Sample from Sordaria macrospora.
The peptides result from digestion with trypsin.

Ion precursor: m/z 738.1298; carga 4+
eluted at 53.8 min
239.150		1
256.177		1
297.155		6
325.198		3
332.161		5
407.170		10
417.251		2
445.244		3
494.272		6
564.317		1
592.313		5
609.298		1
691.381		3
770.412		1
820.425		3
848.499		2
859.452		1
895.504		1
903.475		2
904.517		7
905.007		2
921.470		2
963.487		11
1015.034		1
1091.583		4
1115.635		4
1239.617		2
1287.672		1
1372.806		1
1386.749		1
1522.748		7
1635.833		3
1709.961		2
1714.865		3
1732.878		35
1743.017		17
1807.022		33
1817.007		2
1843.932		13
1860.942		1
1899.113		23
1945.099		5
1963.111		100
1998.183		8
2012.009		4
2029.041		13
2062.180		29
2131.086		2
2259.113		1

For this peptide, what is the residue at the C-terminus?
It is arginine (R).

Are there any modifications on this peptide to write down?
No, there is none to report.

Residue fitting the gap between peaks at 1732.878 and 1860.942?
Here the gap is 128.064, a match for glutamine (Q) with its residue mass of 128.059.

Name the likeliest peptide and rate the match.
PAYIFVETPAQPLSNTEKPKEDYGVR [0.99]

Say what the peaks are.
y(15) 1732.878 | y(16)-NH3 1843.932 | y(18) 2029.041 | y(8) 963.487 | y(13) 1522.748 | y(4) 494.272 | int PAQ 297.155 | b(5) 592.313 | b(3) 332.161 | y(9) 1091.583 | y(18)-NH3 2012.009 | b(6) 691.381 | y(14) 1635.833 | b(7) 820.425 | b(4) 445.244 | y(15)-H2O 1714.865 | b(8) 921.470 | a(4) 417.251 | y(16) 1860.942 | y(2)-H2O 256.177 | a(5) 564.317 | y(5) 609.298 | y(20) 2259.113

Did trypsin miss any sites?
The missed-cleavage count is 1, with no cut after K20.

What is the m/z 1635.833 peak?
The identity of the m/z 1635.833 peak is y(14): the last 14 residues (LSNTEKPKEDYGVR), charge 1+.